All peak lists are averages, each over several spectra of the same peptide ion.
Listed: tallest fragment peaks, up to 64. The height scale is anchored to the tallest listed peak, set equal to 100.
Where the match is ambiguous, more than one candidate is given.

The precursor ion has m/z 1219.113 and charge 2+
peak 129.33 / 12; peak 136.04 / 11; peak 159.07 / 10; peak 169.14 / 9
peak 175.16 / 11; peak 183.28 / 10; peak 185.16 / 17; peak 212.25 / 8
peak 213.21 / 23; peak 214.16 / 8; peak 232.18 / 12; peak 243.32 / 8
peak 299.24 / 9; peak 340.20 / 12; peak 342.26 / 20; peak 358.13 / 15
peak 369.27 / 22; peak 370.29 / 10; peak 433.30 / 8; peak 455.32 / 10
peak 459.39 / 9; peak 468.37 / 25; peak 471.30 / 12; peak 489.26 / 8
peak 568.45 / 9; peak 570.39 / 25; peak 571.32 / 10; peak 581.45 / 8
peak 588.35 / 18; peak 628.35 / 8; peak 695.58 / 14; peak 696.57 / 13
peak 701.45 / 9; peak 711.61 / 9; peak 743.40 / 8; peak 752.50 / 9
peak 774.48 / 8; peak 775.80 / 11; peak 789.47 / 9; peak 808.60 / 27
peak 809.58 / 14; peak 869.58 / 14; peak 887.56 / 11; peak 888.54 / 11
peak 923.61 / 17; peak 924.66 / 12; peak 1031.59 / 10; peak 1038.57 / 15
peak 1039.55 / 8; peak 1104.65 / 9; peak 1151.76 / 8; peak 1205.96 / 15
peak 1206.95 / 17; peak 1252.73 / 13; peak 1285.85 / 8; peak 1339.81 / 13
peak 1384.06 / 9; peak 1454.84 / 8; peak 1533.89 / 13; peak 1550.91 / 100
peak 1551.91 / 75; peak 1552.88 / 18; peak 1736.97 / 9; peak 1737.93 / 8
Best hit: VIELDMWPNSTIDDINIVHGR
Est. probability: 99%
Other contenders: none in contention
Modifications: none; Chemical formula: C107H169N29O34S; Intensity explained: 62%; Stretches of unproven order: V1-I2, P8-N9
Fragment annotation: 175.16 [y1], 232.18 [y2], 369.27 [y3], 468.37 [y4], 581.45 [y5], 695.58 [y6], 808.60 [y7], 923.61 [y8], 1038.57 [y9], 1151.76 [y10], 1252.73 [y11], 1339.81 [y12], 1550.91 [y14], 1736.97 [y15], 213.21 [b2], 342.26 [b3], 455.32 [b4], 570.39 [b5], 701.45 [b6], 887.56 [b7], 1533.89 [y14-NH3], 869.58 [b7-H2O], 185.16 [a2], 159.07 [W immonium], 571.32 [b5 iso1], 809.58 [y7 iso1], 924.66 [y8 iso1], 1039.55 [y9 iso1], 1551.91 [y14 iso1], 1737.93 [y15 iso1]

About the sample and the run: The analysed material came from Zea mays. These are HCD spectra. Expect fragment mass errors of up to 0.5 m/z.